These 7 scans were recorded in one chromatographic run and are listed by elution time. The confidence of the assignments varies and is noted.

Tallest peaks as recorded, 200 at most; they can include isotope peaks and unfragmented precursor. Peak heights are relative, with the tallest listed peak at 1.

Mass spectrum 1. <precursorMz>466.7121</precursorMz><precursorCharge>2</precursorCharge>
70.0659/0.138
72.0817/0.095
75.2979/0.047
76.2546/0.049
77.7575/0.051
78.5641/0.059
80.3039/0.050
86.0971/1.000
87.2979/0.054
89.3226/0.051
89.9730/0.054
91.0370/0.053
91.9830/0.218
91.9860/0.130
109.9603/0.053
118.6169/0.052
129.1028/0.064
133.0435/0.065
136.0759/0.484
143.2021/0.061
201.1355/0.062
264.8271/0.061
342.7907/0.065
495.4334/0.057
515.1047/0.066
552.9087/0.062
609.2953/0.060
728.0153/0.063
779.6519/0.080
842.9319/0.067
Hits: {"KHC[Carbamidomethyl]TAC[Carbamidomethyl]R": "low"}
Ion assignments: imm(C(cam)) (133.0435)

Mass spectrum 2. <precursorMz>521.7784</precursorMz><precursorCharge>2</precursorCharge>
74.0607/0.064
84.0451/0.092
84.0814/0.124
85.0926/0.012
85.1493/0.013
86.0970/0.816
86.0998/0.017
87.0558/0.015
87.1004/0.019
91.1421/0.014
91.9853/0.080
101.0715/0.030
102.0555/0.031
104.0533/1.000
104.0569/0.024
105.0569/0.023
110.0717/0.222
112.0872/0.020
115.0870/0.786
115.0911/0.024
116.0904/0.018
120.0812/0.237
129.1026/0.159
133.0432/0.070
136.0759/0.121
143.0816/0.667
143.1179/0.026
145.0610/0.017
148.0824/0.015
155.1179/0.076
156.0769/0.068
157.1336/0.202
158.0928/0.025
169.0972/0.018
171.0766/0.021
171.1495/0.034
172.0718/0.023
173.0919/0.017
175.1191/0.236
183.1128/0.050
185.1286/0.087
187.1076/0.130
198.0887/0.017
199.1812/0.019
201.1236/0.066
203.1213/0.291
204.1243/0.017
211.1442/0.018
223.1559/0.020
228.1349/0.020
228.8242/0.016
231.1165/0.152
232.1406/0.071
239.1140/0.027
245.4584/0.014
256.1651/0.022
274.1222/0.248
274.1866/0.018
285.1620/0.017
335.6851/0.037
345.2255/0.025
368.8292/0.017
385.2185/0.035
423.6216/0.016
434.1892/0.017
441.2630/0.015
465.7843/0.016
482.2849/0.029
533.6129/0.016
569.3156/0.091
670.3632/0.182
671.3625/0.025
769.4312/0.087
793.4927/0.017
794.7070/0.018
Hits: none found

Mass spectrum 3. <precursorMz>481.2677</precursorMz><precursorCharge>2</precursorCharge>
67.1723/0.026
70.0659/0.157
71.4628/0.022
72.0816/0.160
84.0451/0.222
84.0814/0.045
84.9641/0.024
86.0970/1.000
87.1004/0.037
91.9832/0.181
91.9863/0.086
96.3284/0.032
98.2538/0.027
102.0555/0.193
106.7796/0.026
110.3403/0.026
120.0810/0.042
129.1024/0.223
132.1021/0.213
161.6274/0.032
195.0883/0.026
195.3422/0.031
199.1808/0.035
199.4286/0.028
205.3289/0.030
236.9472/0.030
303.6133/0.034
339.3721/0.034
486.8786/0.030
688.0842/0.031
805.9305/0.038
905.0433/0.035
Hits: unassigned

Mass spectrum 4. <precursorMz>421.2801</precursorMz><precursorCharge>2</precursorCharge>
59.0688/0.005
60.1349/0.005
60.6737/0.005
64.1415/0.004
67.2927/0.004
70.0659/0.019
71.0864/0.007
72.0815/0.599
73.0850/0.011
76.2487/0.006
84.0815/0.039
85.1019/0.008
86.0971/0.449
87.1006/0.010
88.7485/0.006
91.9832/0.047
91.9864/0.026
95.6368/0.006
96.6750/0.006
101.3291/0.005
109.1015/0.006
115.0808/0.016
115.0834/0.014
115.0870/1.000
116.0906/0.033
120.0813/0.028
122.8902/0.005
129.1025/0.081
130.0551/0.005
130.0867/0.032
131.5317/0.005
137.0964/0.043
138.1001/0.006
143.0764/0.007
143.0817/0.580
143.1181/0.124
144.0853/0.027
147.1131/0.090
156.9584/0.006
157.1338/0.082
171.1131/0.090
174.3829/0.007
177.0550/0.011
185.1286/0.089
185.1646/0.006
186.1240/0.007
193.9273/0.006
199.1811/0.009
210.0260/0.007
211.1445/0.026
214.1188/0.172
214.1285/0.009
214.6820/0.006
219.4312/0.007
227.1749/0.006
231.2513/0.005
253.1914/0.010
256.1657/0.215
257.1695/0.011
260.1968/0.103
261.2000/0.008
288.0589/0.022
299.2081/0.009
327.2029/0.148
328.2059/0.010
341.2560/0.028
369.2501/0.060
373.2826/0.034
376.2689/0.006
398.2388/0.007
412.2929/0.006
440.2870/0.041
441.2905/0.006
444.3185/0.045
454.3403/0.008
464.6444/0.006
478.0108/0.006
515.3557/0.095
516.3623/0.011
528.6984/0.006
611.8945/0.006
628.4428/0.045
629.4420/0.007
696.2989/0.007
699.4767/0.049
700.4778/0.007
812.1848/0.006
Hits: {"AATKPLLK": "very low"}
Ion assignments: imm(P) (70.0659), imm(K-NH3) (84.0815), imm(L/I) (86.0971), imm(L/I) M+1 (87.1006), a2 (115.0870), a2 M+1 (116.0906), y1-H2O (129.1025), y1-NH3 (130.0867), b2 (143.0817), b2 M+1 (144.0853), y1 (147.1131), LL-CO internal (199.1811), PL internal (211.1445), LL internal (227.1749), y2 (260.1968), y2 M+1 (261.2000), TKP internal (327.2029), TKP internal M+1 (328.2059), y3 (373.2826), ATKP internal (398.2388), TKPL internal (440.2870), TKPL internal M+1 (441.2905), y6 (699.4767), y6 M+1 (700.4778)

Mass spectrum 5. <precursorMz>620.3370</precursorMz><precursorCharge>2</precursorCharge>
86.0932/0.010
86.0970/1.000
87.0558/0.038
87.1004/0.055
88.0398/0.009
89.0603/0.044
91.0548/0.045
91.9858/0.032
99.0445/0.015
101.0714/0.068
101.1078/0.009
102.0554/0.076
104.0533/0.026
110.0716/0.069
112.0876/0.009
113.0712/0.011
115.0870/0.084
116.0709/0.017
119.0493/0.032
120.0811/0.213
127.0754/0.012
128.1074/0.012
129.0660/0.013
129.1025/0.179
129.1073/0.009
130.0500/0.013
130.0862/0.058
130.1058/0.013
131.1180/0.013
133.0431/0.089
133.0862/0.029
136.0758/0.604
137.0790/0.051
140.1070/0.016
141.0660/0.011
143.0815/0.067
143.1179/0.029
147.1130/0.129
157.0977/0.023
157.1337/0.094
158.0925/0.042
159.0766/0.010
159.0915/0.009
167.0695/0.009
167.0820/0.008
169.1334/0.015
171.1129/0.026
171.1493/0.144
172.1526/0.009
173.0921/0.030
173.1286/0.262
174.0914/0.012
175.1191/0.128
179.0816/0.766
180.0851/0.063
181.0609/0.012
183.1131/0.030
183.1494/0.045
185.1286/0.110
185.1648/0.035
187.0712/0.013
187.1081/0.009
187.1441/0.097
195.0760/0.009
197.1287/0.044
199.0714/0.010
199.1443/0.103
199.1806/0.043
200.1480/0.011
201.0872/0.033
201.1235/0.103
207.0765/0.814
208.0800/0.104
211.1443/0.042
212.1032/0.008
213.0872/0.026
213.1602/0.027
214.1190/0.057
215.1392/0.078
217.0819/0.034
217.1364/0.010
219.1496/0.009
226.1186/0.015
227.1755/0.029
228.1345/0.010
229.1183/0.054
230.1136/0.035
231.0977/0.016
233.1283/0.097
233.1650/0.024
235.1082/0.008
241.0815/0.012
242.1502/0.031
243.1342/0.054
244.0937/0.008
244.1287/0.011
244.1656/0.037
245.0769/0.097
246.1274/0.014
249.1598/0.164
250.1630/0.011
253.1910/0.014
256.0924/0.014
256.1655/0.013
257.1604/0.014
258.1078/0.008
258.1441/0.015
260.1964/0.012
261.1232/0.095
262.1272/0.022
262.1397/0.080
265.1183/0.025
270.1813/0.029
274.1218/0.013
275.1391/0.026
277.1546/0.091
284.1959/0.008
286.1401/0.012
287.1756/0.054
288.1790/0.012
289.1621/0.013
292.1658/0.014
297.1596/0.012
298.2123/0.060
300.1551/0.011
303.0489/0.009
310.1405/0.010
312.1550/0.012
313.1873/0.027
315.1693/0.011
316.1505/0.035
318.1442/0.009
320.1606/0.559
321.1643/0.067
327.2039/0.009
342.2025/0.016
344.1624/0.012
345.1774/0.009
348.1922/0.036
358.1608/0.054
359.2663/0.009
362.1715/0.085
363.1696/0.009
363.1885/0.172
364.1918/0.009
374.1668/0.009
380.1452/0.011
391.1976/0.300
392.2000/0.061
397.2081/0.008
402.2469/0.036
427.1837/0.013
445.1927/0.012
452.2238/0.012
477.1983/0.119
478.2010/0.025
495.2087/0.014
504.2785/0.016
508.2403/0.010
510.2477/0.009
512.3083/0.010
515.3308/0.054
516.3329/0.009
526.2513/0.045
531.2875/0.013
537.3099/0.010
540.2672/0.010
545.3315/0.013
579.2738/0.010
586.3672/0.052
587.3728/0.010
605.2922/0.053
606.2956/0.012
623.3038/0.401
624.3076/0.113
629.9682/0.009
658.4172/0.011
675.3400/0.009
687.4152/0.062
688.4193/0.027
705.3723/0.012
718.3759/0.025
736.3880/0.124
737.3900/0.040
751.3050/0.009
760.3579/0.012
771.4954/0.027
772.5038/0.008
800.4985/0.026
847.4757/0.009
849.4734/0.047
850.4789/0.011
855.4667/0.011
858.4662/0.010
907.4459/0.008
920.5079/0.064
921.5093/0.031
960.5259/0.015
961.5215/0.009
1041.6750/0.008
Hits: {"GVYAIIGLYDR": "very low"}
Ion assignments: imm(L/I) (86.0970), imm(L/I) M+1 (87.1004), imm(D) (88.0398), imm(R-NH3) (112.0876), a2 (129.1025), imm(Y) (136.0758), imm(Y) M+1 (137.0790), b2 (157.0977), y1-NH3 (158.0925), y1 (175.1191), IIG internal (284.1959), a3 (292.1658), AII internal (298.2123), y5^2+ (312.1550), b3 (320.1606), b3 M+1 (321.1643), YAI internal (348.1922), b4 (391.1976), b4 M+1 (392.2000), b5 (504.2785), y5-H2O (605.2922), y5-H2O M+1 (606.2956), y5 (623.3038), y5 M+1 (624.3076), y6-H2O (718.3759), y6 (736.3880), y6 M+1 (737.3900), y7 (849.4734), y7 M+1 (850.4789), y8 (920.5079), y8 M+1 (921.5093)
Further peaks fit a co-eluting peptide: SIDELVEIC[Carbamidomethyl]LTALQVR, charge 3, m/z 620.34; its peaks: b2 (201.1235), b3 (316.1505), y3 (402.2469), b4 (445.1927), y4 (515.3308), y5 (586.3672), y6 (687.4152), y7 (800.4985), y8 (960.5259)

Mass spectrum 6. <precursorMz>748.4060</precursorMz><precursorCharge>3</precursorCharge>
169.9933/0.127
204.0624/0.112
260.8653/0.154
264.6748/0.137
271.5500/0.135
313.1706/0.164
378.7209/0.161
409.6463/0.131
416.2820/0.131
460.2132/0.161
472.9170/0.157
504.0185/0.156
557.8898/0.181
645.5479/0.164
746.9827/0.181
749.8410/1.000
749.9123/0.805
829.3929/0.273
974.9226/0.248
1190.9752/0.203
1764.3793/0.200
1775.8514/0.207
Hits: no reliable match

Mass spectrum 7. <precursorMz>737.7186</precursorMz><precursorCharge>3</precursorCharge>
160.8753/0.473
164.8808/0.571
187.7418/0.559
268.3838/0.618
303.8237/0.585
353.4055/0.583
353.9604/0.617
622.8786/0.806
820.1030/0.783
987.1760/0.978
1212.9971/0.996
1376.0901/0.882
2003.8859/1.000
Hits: none found

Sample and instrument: Enzyme: trypsin. Instrument: Q Exactive, HCD.